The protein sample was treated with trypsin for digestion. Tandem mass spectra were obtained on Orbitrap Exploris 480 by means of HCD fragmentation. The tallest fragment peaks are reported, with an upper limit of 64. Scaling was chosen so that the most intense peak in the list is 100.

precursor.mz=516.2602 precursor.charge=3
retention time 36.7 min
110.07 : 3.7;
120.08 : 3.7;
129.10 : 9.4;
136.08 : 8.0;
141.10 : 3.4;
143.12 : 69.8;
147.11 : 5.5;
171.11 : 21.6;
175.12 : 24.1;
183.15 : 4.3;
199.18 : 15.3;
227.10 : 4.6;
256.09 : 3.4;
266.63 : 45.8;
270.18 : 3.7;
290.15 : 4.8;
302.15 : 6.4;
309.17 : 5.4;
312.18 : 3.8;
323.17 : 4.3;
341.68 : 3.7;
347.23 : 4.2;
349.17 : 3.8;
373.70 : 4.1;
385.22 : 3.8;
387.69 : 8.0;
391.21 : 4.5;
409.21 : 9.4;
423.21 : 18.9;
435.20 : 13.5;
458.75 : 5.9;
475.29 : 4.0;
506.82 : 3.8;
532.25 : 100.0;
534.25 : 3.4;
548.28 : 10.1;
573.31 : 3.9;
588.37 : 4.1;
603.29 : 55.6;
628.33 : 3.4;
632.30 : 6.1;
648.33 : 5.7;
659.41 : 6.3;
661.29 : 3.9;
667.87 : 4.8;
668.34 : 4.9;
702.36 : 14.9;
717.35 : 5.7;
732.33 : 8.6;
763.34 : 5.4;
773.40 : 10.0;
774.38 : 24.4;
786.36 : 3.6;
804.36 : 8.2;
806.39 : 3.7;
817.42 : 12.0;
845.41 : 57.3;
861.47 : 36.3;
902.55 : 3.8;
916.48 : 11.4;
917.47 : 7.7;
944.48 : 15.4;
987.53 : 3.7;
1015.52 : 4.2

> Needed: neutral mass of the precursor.
Neutral mass: 1545.759 Da; formula: (m/z − 1.00728) × 3.

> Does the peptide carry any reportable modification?
No, nothing to report.

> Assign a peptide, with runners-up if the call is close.
LDRYPEAVAPMER
Confidence: 99%

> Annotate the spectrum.
y4 532.25 | internal AV-CO 143.12 | b7 845.41 | y5 603.29 | y4^2+ 266.63 | b6 774.38 | y1 175.12 | internal AV 171.11 | b7^2+ 423.21 | b8 944.48 | y6 702.36 | y3 435.20 | a7 817.42 | b4 548.28 | y7 773.40 | Imm-Y 136.08 | b6^2+ 387.69 | y5^2+ 302.15 | y12^2+ 717.35 | internal PE 227.10 | b5^2+ 323.17 | b9 1015.52 | b3 385.22 | a9 987.53

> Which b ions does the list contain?
b3, b4, b5, b6, b7, b8 and b9.

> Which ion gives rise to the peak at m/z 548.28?
m/z 548.28 represents b4, namely the first 4 residues (LDRY), charge 1+.

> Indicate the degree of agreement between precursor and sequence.
Against the calculated m/z of 516.2609, the error is -1.4 ppm.

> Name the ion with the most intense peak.
Peak m/z 532.25 -> y4: the last 4 residues (PMER), charge 1+.